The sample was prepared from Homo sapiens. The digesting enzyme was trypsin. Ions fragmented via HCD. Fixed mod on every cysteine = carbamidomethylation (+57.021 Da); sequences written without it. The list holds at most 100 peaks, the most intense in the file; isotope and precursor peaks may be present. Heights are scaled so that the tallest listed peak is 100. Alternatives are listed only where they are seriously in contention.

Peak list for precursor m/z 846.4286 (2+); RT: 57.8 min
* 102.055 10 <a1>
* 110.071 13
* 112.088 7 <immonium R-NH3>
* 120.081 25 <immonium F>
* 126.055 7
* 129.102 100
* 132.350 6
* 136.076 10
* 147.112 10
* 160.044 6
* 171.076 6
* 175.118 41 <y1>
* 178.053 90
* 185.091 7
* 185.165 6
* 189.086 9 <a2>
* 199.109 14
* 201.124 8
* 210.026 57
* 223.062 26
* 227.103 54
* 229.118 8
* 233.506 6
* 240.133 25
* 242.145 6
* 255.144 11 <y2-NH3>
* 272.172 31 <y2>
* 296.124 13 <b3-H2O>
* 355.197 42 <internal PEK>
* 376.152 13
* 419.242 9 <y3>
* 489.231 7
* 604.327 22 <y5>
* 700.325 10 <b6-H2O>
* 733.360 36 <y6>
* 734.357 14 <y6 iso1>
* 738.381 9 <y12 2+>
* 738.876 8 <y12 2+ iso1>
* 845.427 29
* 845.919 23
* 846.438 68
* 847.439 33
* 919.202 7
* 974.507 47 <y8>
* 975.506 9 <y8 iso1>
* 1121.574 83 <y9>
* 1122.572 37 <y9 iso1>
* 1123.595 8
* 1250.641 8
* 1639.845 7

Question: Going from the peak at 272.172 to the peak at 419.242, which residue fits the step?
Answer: Gap 147.070: phenylalanine (F), residue mass 147.068.

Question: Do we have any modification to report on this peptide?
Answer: Nope.

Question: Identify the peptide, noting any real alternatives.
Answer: ESPEKFQIEANFPR
How sure: probable, 90%

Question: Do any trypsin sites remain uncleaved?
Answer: Count: 1. Location: after K5.